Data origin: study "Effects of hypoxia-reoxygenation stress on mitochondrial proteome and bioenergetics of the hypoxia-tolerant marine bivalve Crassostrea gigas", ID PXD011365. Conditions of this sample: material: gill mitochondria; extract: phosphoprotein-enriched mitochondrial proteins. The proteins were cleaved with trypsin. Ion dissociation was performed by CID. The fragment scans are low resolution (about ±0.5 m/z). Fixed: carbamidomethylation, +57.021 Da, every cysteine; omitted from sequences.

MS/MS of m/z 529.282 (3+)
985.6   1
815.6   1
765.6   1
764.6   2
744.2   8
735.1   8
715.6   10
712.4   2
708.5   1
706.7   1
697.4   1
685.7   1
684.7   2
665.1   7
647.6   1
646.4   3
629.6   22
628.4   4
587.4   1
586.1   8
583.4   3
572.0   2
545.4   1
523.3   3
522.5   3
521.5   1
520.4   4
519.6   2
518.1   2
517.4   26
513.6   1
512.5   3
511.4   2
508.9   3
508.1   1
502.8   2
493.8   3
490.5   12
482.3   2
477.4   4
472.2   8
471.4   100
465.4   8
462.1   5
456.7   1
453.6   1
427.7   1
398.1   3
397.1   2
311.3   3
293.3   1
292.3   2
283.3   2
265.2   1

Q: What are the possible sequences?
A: VGTASFTPLETGIHR
Confidence: 0.99

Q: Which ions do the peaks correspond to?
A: 292.3 = y5++, 311.3 = b4-H2O, 398.1 = b5-H2O, 462.1 = y8++, 465.4 = y4-NH3, 471.4 = y13-H2O+++ or b14+++, 477.4 = y13+++, 490.5 = y14-H2O+++, 512.5 = y9++, 583.4 = y5, 586.1 = y10++, 629.6 = y11++, 646.4 = b7-H2O, 647.6 = b7-H2O M+1, 665.1 = y12++, 712.4 = y6, 715.6 = y13++, 735.1 = y14-H2O++, 744.2 = y14++